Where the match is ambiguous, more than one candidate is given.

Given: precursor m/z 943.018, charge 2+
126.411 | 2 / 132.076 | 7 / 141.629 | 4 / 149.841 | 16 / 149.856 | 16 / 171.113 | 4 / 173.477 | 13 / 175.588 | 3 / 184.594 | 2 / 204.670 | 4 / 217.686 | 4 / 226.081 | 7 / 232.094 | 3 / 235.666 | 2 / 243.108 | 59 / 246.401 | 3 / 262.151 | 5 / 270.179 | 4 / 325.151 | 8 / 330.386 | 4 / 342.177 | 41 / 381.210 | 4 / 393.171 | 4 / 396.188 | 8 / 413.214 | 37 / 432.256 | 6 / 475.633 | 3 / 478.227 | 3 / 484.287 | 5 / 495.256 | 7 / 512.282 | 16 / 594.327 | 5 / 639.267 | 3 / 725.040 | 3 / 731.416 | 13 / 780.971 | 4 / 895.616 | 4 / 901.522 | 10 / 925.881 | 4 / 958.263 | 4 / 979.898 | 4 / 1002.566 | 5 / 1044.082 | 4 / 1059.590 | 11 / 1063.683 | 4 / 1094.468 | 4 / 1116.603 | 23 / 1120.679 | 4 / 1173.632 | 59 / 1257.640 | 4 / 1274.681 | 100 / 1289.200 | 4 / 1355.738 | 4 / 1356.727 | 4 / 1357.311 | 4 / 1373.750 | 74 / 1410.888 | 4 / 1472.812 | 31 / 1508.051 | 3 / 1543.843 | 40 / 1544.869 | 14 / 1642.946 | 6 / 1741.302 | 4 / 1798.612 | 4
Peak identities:
y2	262.151
y4	432.256
y6	731.416
y8	901.522
y9	1002.566
y10	1059.590
y11	1116.603
y12	1173.632
y13	1274.681
y14	1373.750
y15	1472.812
y16	1543.843
b2	243.108
b3	342.177
b4	413.214
b5	512.282
y14-H2O	1355.738
y14-NH3	1356.727
b2-NH3	226.081
b3-NH3	325.151
b4-NH3	396.188
b5-NH3	495.256
b6-NH3	594.327
a5	484.287
int. VA	171.113
int. VAV	270.179
Sequences that fit: {"NQVAVVTGGGTGIGK[+114.0429]AVSR": "high"}
PTMs: a diglycine remnant of ubiquitin on K15
Chemical formula: C78H137N27O27
Calculated monoisotopic mass: 1884.0177 Da
Intensity explained: 76%
Protein's organism: Mus musculus
Order not shown by the fragments: N1-Q2, G12-I13, G14-K15, A16-V17, S18-R19

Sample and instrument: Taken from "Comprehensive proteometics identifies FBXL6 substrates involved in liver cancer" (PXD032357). The biological source of the sample is Mus musculus. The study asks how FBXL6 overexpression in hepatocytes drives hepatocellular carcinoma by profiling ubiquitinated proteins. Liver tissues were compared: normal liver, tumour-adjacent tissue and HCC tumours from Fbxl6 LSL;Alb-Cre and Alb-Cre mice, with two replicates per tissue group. Sample conditions: material: liver tissue; health: hepatocellular carcinoma. Peptides were produced with trypsin as the protease. Fragmentation by HCD; spectra measured on Orbitrap Fusion.